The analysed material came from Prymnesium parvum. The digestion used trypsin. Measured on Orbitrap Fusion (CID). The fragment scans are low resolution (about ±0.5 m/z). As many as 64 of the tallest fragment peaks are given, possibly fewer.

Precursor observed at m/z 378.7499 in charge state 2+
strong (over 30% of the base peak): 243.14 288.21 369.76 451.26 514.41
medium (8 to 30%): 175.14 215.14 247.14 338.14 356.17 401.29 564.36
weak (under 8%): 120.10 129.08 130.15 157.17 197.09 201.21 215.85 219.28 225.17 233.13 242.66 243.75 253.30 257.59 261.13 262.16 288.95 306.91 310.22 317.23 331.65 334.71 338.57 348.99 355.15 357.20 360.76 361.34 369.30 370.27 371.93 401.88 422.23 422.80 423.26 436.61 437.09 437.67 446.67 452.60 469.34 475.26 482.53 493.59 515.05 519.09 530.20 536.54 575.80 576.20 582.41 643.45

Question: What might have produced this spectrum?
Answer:
1. KNIILVG	0.85

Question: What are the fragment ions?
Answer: 157.17 (y2-H2O); 175.14 (y2); 215.14 (a2); 243.14 (b2); 288.21 (y3); 338.14 (b3-H2O); 356.17 (b3); 357.20 (b3 iso1); 369.76 (prec-H2O^2); 401.29 (y4); 451.26 (b4-H2O); 469.34 (b4); 514.41 (y5); 564.36 (b5-H2O); 582.41 (b5)

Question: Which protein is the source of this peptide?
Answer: Adenylate kinase active site lid domain-containing protein (AB1Y20_012175, A0AB34IQF8), residues 15 to 21.

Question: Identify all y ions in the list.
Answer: y2, y3, y4 and y5.

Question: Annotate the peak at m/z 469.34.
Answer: That peak, m/z 469.34, is b4: the first 4 residues (KNII), charge 1+.